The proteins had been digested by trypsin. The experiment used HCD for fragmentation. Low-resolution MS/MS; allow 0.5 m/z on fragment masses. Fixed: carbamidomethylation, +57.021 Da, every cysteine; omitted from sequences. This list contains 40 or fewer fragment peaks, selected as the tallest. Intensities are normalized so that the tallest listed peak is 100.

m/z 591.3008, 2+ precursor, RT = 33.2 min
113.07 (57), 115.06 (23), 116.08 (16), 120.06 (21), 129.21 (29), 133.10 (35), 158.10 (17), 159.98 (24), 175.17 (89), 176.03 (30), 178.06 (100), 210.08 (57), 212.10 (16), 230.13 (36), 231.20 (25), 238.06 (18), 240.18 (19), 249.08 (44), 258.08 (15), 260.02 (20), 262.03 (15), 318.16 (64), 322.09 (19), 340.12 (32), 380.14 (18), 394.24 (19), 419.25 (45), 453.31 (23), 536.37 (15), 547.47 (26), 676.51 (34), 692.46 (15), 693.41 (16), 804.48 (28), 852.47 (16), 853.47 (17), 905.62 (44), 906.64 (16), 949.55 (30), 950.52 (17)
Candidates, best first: {"EFTQEKPFR": 0.99}
Modified residues: none
Chemical formula: C54H80N14O16
Precursor mass error: -0.5 ppm
Bonds covered: 7 of 8
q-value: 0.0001
Measured neutral mass: 1180.587 Da
Residues whose order the peaks leave open: E1-F2
Annotation:
y1	175.17
y2	322.09
y3	419.25
y4	547.47
y5	676.51
y6	804.48
y7	905.62
y7^2	453.31
y1-NH3	158.10
a2	249.08
Imm-F	120.06
y7+i	906.64